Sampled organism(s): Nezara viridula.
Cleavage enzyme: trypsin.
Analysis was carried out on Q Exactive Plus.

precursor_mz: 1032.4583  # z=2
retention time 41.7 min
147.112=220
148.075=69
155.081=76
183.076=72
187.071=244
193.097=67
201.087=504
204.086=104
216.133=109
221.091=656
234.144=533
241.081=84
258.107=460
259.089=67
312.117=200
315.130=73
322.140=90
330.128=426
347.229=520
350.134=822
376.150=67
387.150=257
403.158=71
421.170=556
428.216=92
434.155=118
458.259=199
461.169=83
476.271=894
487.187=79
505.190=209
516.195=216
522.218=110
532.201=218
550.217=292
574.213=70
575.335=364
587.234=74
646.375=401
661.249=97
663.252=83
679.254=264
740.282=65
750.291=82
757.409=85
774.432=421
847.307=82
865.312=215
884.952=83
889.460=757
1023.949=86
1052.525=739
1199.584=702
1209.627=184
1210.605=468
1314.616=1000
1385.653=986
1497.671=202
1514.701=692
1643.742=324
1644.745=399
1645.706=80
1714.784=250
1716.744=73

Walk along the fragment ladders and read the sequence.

The precursor at m/z 1032.4583, charge 2+, has a neutral mass of 2062.902 Da.

Reading from the C-terminal end, the y series starts at water plus a proton (19.018):
y1 147.112: +128.094 = K
y2 234.144: +87.032 = S
y3 347.229: +113.085 = L/I
y4 476.271: +129.042 = E
y5 575.335: +99.064 = V
y6 646.375: +71.040 = A
y7 774.432: +128.057 = Q
y8 889.460: +115.028 = D
y9 1052.525: +163.065 = Y
y10 1199.584: +147.059 = F
y11 1314.616: +115.032 = tentatively D
y12 1385.653: +71.037 = A
y13 1514.701: +129.048 = E
y14 1643.742: +129.041 = E
y15 1714.784: +71.042 = A
MH+ - last y ion: 349.13 = possibly W + Y

For the b series, read from the N-terminus and start from a proton (1.007):
b2 221.091: +220.084 = possibly G + Y
b3 350.134: +129.043 = E
b4 421.170: +71.036 = A
b5 550.217: +129.047 = E
b6 679.254: +129.037 = E
b7 750.291: +71.037 = A
b8 865.312: +115.021 = tentatively D

So far the sequence reads {220.084}EAEEA{115.021}FYDQAVELSK, with masses in place of the unread parts. Each L may be isoleucine.

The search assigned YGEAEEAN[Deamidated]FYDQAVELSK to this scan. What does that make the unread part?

- YG: calculated 220.085, observed 220.084
- N[Deamidated]: calculated 115.027, observed 115.021
Peptide mass: 2062.901 Da (calculated).

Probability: 0.99
What each peak is:
147.112,y1
234.144,y2
347.229,y3
476.271,y4
575.335,y5
646.375,y6
774.432,y7
889.460,y8
1052.525,y9
1199.584,y10
1314.616,y11
1385.653,y12
1514.701,y13
1643.742,y14
1714.784,y15
221.091,b2
350.134,b3
421.170,b4
550.217,b5
679.254,b6
750.291,b7
865.312,b8
216.133,y2-H2O
458.259,y4-H2O
757.409,y7-NH3
1497.671,y13-NH3
403.158,b4-H2O
532.201,b5-H2O
661.249,b6-H2O
847.307,b8-H2O
193.097,a2
322.140,a3
522.218,a5
1023.949,parent-NH3^2+
183.076,internal EA-H2O
187.071,internal GE
201.087,internal EA
258.107,internal GEA
312.117,internal EAE-H2O
315.130,internal DQA
330.128,internal EAE
387.150,internal GEAE
1644.745,y14 M+1